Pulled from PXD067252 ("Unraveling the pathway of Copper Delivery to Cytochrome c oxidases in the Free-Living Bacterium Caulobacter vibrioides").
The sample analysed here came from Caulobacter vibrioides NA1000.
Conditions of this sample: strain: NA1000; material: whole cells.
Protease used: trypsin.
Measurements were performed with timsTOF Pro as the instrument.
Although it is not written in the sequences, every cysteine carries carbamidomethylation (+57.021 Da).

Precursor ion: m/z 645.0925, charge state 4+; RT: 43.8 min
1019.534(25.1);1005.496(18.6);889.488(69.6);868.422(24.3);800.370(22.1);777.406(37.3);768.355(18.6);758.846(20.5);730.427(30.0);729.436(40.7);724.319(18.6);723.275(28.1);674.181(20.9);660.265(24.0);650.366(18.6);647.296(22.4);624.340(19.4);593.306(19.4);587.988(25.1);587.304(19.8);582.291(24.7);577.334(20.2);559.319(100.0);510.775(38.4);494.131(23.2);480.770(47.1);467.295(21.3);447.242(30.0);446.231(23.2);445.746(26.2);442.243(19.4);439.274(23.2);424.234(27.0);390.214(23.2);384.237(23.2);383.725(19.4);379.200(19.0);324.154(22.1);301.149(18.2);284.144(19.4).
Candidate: KHPNVEALASSGFDPNALAVLAEAR [0.90]
Modifications: none
Molecular formula: C113H181N33O36
Theoretical neutral mass: 2576.3347 Da
Matched intensity: 30%
Order not fixed by the main ion series: K1-L8, S10-A17, A19-V20, A22-R25
Annotated peaks:
mz,ion
559.319,y5
889.488,b8
480.770,b9 2+
729.436,y7
868.422,b17 2+
446.231,y4
587.304,b12-H2O 2+